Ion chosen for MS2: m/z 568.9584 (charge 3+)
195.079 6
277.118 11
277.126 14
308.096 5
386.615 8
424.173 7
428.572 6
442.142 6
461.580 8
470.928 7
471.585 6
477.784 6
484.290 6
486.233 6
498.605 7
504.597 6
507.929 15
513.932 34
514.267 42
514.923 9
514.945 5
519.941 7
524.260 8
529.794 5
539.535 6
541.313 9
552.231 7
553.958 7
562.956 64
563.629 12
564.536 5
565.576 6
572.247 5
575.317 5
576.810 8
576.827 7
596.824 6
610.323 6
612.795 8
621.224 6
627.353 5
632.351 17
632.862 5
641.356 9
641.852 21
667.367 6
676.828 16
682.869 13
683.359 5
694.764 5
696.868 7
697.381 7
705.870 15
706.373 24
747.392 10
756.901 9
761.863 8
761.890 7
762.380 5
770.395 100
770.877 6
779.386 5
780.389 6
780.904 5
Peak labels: {"y3 +EEF": 424.173, "y10²⁺": 612.795, "y11²⁺ +Q": 676.828, "b9²⁺": 541.313, "b10²⁺ +A": 576.827, "b11²⁺ +E": 641.356, "b12²⁺ +E": 705.870, "b13²⁺ +E": 770.395, "y2-H2O": 277.118, "b11-H2O²⁺": 632.351, "b12-H2O²⁺": 696.868, "b13-NH3²⁺": 761.890, "parent-H2O³⁺": 562.956, "b12²⁺ 13C": 706.373}
Potential peptides:
  [Gln->pyro-Glu]-QLKQTRSKQAEEEF (99%)
Modified residues: cyclisation to pyroglutamate on the N-terminus | Calculated mass: 1703.8479 Da | Mass error: +3.2 ppm | Share of listed intensity explained: 42% | Source protein: Threonine--tRNA ligase 1, cytoplasmic (Tars1, Q9D0R2) | Protein positions: 709-722 | Taxon: Mus musculus | Measured neutral mass: 1703.853 Da

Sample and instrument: Sample organism: Mus musculus. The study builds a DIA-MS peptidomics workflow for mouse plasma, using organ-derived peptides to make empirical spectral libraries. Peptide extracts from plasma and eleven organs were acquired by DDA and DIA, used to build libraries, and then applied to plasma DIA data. Conditions of this sample: material: liver; extract: endogenous peptide extract. The peptides under study were measured in the absence of a protease digestion step. MS/MS acquired on timsTOF HT.